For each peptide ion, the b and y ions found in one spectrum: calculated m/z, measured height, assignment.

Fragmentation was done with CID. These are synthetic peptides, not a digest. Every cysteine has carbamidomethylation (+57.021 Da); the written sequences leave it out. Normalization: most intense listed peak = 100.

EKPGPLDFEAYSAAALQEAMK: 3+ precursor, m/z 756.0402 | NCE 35
258.145=4 [b2] | 278.153=14 [y2] | 303.649=1 [y5++] | 311.682=1 [b6++] | 349.190=10 [y3]
355.198=1 [b3] | 360.191=2 [y6++] | 395.710=1 [y7++] | 431.229=4 [y8++] | 442.729=1 [b8++]
466.747=2 [y9++] | 478.233=37 [y4] | 507.251=2 [b9++] | 510.263=4 [y10++] | 542.769=4 [b10++]
591.795=6 [y11++] | 606.292=65 [y5] | 622.356=4 [b6] | 624.301=7 [b11++] | 627.313=5 [y12++]
667.817=5 [b12++] | 691.835=1 [y13++] | 703.335=32 [b13++] | 719.376=100 [y6] | 737.383=8 [b7]
738.854=45 [b14++] | 765.369=16 [y14++] | 774.372=37 [b15++] | 790.413=94 [y7] | 822.882=11 [y15++]
830.914=40 [b16++] | 861.450=89 [y8] | 879.424=2 [y16++] | 884.451=2 [b8] | 894.944=44 [b17++]
927.951=2 [y17++] | 932.487=32 [y9] | 956.461=14 [y18++] | 959.465=21 [b18++] | 994.984=52 [b19++]
1004.988=23 [y19++] | 1013.494=2 [b9] | 1019.519=34 [y10] | 1060.504=54 [b20++] | 1069.035=3 [y20++]
1084.531=9 [b10] | 1182.582=5 [y11] | 1247.594=5 [b11] | 1253.620=1 [y12] | 1405.663=2 [b13]

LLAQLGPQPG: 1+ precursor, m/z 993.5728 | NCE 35
398.203=16 [y4] | 426.271=4 [b4] | 455.225=24 [y5] | 539.355=12 [b5] | 568.309=32 [y6]
596.377=15 [b6] | 693.429=9 [b7] | 696.367=10 [y7] | 767.405=12 [y8] | 821.488=100 [b8]
918.541=6 [b9]

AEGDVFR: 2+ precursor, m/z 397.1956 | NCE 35
175.119=2 [y1] | 201.087=41 [b2] | 258.108=2 [b3] | 322.187=8 [y2] | 361.677=3 [y6++]
373.135=3 [b4] | 421.256=6 [y3] | 472.204=4 [b5] | 536.283=3 [y4] | 593.304=100 [y5]
722.347=2 [y6]

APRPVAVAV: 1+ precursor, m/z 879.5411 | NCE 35
325.198=32 [b3] | 422.251=1 [b4] | 521.319=9 [b5] | 555.350=20 [y6] | 592.357=16 [b6]
691.425=24 [b7] | 711.451=100 [y7] | 762.462=75 [b8] | 808.504=9 [y8]

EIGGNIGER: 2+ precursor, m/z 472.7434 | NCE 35
175.119=5 [y1] | 243.134=34 [b2] | 300.155=3 [b3] | 304.162=1 [y2] | 351.680=1 [y7++]
357.177=2 [b4] | 361.183=16 [y3] | 408.222=2 [y8++] | 584.304=5 [b6] | 588.310=2 [y5]
645.331=4 [y6] | 702.353=100 [y7] | 770.368=2 [b8]

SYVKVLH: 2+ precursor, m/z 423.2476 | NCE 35
156.077=31 [y1] | 251.103=48 [b2] | 269.161=9 [y2] | 298.200=22 [y5++] | 345.713=5 [b6++]
350.171=9 [b3] | 368.229=16 [y3] | 379.732=18 [y6++] | 478.266=8 [b4] | 496.324=52 [y4]
577.334=13 [b5] | 595.393=100 [y5] | 690.419=30 [b6]

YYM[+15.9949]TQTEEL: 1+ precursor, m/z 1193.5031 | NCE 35
474.169=14 [b3] | 575.217=10 [b4] | 619.293=5 [y5] | 703.276=48 [b5] | 720.341=11 [y6]
804.323=31 [b6] | 867.376=15 [y7] | 933.366=65 [b7] | 1062.408=100 [b8]